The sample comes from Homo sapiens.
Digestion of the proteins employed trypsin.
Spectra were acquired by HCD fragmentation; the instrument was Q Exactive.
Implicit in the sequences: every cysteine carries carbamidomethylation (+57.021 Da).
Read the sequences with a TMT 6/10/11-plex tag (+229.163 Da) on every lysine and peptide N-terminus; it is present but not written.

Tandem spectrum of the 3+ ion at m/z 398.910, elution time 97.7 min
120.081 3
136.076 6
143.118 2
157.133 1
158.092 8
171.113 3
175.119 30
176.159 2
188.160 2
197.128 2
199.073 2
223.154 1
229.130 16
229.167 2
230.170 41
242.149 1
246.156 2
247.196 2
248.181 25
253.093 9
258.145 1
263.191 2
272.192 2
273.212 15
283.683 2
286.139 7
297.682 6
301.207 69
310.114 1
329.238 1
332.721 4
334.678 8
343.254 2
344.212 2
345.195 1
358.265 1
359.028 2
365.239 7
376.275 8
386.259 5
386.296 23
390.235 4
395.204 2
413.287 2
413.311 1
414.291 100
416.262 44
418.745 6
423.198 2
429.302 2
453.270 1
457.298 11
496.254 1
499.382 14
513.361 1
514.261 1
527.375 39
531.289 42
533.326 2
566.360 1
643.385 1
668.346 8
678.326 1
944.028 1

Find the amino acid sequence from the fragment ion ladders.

The 3+ precursor at m/z 398.910 corresponds to a neutral mass of 1193.708 Da.

y ladder from the C-terminus, baseline water + proton = 19.018:
y1 175.119: +156.101 = R
y2 246.156: +71.037 = A
y4 416.262: +170.106 = a gap (could be A + V, or G + L/I, in either order)
y5 531.289: +115.027 = D
y6 668.346: +137.057 = H
Gap from the last y ion to MH+: 526.37 = a gap, not read here

Reading the b ions from the N-terminus, with a proton (1.007) as the start:
b1 301.207: +300.200 = A with the terminal +229.16
b2 414.291: +113.084 = L/I
b3 527.375: +113.084 = L/I

Together the steps give ALLHD<gap 170.106>AR, with each open stretch written as its mass. Read L as L or I.

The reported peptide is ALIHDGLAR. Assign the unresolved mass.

170.106 = GL (calculated 170.106)
Total: 1193.708 Da calculated, 1193.708 Da from the precursor.

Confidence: 99%
Assignments:
int GL-CO	143.118
y1-NH3	158.092
int GL	171.113
y1	175.119
y2-NH3	229.130
tag ion	230.170
int GLA	242.149
y2	246.156
int HD	253.093
a1	273.212
int DGL	286.139
b1	301.207
int HDG	310.114
b4++	332.721
y6++	334.678
a2	386.296
b5++	390.235
b2	414.291
y4	416.262
b6++	418.745
int IHDG	423.198
a3	499.382
y5-NH3	514.261
b3	527.375
y5	531.289
y6	668.346